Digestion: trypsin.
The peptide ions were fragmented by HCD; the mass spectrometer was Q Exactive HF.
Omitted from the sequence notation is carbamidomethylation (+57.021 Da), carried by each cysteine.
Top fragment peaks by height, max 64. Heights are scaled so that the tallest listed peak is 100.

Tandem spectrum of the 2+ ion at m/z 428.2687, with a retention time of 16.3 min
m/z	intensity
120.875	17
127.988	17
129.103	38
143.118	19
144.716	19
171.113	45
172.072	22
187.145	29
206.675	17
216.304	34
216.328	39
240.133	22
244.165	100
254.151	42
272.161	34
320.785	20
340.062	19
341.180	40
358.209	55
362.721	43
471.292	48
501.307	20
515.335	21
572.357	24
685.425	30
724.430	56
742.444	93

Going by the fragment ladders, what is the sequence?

The neutral mass of the precursor (m/z 428.2687, 2+) is 854.523 Da.

Starting from water plus a proton (19.018), the y series reads from the C-terminus:
y2 244.165: +225.147 = a gap that fits K + P (order open)
y3 358.209: +114.044 = N
y4 471.292: +113.083 = L/I
y6 685.425: +214.133 = a gap that fits L/I + T (order open)
y7 742.444: +57.019 = G
From the final y ion to the full peptide (MH+): 113.09 = L/I

b ions, from the N-terminus, starting at a proton (1.007):
b2 171.113: +170.106 = a gap that fits A + V, or G + L/I (order open)
b3 272.161: +101.048 = T

Given the precursor mass, the b ion at 272.161 and the y ion at 471.292 break bonds that are 113.08 apart: L/I

Putting the steps together: LGTLLN[225.147]. This is not a full sequence. L stands for leucine or isoleucine, which have the same mass.

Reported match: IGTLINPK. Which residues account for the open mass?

PK weighs 225.148, for the gap of 225.147.
Its calculated mass is 854.523 Da, and the precursor gives 854.523.

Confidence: 0.99
Interpreted peaks: 129.103 (y1-H2O); 143.118 (a2); 171.113 (b2); 244.165 (y2); 254.151 (b3-H2O); 272.161 (b3); 341.180 (y3-NH3); 358.209 (y3); 362.721 (y7-H2O++); 471.292 (y4); 685.425 (y6); 724.430 (y7-H2O); 742.444 (y7)